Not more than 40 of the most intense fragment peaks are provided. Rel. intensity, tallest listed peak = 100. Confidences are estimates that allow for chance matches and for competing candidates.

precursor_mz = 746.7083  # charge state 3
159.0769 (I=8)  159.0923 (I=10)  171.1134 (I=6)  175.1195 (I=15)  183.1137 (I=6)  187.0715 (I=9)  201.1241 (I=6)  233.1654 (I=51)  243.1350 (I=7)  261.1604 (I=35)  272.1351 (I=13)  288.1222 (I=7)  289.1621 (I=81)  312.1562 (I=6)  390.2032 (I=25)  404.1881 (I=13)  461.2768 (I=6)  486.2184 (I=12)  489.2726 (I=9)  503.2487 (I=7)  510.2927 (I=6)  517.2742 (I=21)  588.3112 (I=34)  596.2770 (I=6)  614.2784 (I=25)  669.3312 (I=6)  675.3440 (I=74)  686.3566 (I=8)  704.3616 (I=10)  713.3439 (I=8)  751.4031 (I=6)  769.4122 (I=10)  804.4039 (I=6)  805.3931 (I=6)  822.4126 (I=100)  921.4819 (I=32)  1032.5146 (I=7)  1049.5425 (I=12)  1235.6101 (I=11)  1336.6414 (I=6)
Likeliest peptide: FLEVTNPTTGEQVFSALDNR, 99%
Molecular formula: C98H152N26O34 | Calculated mass: 2237.0964 Da | Error: +3.0 ppm | Share of listed intensity explained: 90% | Bond coverage: 15 of 19 | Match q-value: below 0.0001 | Observed mass: 2237.103 Da | Order taken from the database: F1-L2, T5-N6, P7-T8, G10-E11
What each peak is: 159.0769 = int(TG), 175.1195 = y(1), 183.1137 = int(VT-H2O), 187.0715 = int(GE), 201.1241 = int(VT), 233.1654 = a(2), 243.1350 = int(LE), 261.1604 = b(2), 272.1351 = y(2)-NH3, 288.1222 = int(TGE), 289.1621 = y(2), 390.2032 = b(3), 404.1881 = y(3), 461.2768 = a(4), 486.2184 = int(PTTGE), 489.2726 = b(4), 517.2742 = y(4), 588.3112 = y(5), 614.2784 = int(PTTGEQ), 675.3440 = y(6), 686.3566 = b(6)-H2O, 704.3616 = b(6), 804.4039 = y(7)-H2O, 805.3931 = y(7)-NH3, 822.4126 = y(7), 921.4819 = y(8), 1032.5146 = y(9)-NH3, 1049.5425 = y(9), 1235.6101 = y(11), 1336.6414 = y(12)

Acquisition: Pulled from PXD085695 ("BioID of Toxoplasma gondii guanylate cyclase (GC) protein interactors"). Species sampled: Toxoplasma gondii RH. The digest was prepared with trypsin. The experiment used Q Exactive as its mass spectrometer.